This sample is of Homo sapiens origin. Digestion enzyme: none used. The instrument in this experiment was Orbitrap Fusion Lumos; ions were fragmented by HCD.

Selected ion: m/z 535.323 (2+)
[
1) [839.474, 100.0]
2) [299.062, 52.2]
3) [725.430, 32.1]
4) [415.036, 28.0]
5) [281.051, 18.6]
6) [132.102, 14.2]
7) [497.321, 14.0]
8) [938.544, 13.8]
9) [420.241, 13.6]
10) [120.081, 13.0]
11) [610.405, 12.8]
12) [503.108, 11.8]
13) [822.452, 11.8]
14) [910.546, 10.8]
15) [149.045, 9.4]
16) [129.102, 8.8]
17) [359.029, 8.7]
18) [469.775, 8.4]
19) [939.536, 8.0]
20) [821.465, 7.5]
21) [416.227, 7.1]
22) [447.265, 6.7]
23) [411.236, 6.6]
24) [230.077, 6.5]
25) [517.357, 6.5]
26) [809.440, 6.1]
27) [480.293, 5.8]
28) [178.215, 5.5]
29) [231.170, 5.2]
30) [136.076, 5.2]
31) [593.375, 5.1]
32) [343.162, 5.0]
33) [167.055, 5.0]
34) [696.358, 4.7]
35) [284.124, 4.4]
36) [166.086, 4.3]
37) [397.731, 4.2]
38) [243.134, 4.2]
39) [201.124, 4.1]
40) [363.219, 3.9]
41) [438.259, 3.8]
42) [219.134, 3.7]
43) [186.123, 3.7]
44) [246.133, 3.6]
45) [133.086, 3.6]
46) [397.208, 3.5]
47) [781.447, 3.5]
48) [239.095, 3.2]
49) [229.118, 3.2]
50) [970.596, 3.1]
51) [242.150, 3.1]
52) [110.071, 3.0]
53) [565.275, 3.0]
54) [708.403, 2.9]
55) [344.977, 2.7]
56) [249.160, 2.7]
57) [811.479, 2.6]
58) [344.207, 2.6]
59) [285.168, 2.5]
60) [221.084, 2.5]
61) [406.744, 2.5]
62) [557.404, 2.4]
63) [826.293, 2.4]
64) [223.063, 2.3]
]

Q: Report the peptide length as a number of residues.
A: It has 9 residues.

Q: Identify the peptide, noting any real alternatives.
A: QRVLLDNVL (high)

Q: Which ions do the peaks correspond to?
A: 839.474 -> b7, 725.430 -> b6, 132.102 -> y1, 497.321 -> b4, 938.544 -> b8, 420.241 -> b7^2, 610.405 -> b5, 822.452 -> b7-NH3, 910.546 -> a8, 469.775 -> b8^2, 821.465 -> b7-H2O, 411.236 -> b7-H2O^2, 230.077 -> int. DN, 480.293 -> b4-NH3, 231.170 -> y2, 593.375 -> b5-NH3, 343.162 -> int. LDN, 201.124 -> int. LD-CO, 363.219 -> b6^2, 229.118 -> int. LD, 708.403 -> b6-NH3, 811.479 -> a7, 285.168 -> b2

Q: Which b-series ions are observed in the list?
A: b2, b4, b5, b6, b7 and b8.